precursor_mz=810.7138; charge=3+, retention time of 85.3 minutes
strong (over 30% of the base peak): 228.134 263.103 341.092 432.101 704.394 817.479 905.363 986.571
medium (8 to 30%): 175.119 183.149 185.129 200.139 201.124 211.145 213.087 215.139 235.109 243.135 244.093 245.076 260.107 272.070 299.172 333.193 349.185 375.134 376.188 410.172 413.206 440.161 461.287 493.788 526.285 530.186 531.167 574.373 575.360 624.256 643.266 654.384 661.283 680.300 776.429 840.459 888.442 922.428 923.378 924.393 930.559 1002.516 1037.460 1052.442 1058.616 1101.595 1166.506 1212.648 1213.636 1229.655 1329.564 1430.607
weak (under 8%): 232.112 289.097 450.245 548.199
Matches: {"QC[+57.0215]C[+57.0215]VLFDFMQDPLSDLKWK": "99%"}
Error: -0.9 ppm | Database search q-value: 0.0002 | Protein: Serine/threonine protein phosphatase 2A regulatory subunit (DPMN_096078, A0A9D4L8K3) | Position in protein: 108-126 | Protein's organism: Dreissena polymorpha | Order not shown by the fragments: Q1-C2, C3-V4, F6-D7, F8-M9, P12-L13, S14-D15, W18-K19
Explained peaks:
y2 333.19
y3 461.29
y4 574.37
y6 776.43
y8 986.57
y8^2 493.79
y9 1101.60
y10 1229.66
b2 289.10
b4 548.20
b5 661.28
b7 923.38
b2-NH3 272.07
b3-NH3 432.10
b4-H2O 530.19
b4-NH3 531.17
b5-H2O 643.27
b7-H2O 905.36
b8-H2O 1052.44
internal MQD 375.13
internal LFD 376.19
internal FDF 410.17
internal DPLS 413.21
internal PLSDL 526.29
internal PLSDLK 654.38

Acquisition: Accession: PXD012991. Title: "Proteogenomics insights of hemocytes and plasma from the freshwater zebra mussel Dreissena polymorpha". Species of origin: Dreissena polymorpha. The digesting enzyme was trypsin. Mass spectrometer used: Q Exactive.